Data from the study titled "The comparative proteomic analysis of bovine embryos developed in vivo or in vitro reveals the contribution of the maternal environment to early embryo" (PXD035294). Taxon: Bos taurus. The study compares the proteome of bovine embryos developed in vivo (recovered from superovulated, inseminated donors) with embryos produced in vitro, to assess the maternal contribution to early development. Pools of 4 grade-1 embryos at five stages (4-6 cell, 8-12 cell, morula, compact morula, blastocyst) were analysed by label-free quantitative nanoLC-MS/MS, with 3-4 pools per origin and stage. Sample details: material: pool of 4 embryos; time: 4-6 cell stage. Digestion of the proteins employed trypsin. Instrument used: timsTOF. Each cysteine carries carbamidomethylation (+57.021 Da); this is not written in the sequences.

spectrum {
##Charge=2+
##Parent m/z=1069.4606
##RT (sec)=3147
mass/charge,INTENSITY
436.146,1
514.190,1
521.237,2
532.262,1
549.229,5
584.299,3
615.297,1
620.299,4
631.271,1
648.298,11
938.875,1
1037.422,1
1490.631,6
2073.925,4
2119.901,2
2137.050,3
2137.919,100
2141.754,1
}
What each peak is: 532.262 is y4, 1490.631 is y12, 436.146 is b4, 549.229 is b5, 648.298 is b6, 615.297 is y5-CH4SO, 584.299 is b6-CH4SO, 631.271 is b6-NH3, 521.237 is a5, 620.299 is a6, 2137.919 is precursor
Candidate: SSNM[+15.9949]LVPYDYSSVM[+15.9949]HYGR - low
Precursor neutral mass: 2136.907 Da